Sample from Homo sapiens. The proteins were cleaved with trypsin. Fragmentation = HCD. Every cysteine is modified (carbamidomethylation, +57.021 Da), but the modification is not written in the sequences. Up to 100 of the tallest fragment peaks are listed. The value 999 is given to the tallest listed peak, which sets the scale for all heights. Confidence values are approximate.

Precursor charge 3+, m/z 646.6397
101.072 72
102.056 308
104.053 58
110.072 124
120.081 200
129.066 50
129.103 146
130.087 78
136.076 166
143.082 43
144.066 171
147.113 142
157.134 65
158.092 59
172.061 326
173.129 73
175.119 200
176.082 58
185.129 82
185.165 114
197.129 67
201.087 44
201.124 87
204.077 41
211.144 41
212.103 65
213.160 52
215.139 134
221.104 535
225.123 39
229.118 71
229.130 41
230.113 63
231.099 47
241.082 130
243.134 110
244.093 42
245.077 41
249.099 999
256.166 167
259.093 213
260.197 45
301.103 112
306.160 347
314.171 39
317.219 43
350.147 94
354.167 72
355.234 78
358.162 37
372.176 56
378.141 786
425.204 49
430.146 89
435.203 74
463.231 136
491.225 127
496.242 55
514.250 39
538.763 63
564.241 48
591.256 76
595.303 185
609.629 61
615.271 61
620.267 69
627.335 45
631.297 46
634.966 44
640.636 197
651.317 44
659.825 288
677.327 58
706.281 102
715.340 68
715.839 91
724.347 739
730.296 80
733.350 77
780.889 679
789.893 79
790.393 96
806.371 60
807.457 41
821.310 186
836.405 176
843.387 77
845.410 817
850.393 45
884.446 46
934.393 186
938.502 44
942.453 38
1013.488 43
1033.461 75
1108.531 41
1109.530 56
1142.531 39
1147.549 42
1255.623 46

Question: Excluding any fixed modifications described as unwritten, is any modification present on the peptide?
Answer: Yes, as follows: cyclisation to pyroglutamate on the N-terminus.

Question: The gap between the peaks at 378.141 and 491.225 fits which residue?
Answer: The spacing of 113.084 matches leucine or isoleucine (L/I), whose residue mass is 113.084.

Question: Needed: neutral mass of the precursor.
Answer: First m/z − 1.00728, then × 3: 1936.897 Da.

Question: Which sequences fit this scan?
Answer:
  [-17.0265]-QHEIEELNRELEEMR [99%]

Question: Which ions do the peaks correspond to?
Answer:
ion	m/z
b2	249.099
y13++	845.410
b3	378.141
y11++	724.347
y12++	780.889
a2	221.104
y2	306.160
immonium E	102.056
y10++	659.825
int EE	259.093
y1	175.119
precursor-H2O+++	640.636
y9++	595.303
y13-H2O++	836.405
a4	463.231
int EI-CO	215.139
int EE-H2O	241.082
b4	491.225
immonium H	110.072
int EI	243.134
a3	350.147
y11-NH3++	715.839
y3	435.203
int EIE-H2O	354.167
immonium Q	101.072
b5	620.267
y11-H2O++	715.340
y8++	538.763
y14+++	609.629
y6	806.371
y1-NH3	158.092
y5	677.327
immonium M	104.053
int EIE	372.176
y4	564.241
int EE-CO	231.099
b10++	631.297
y10-NH3++	651.317
int EI-H2O	225.123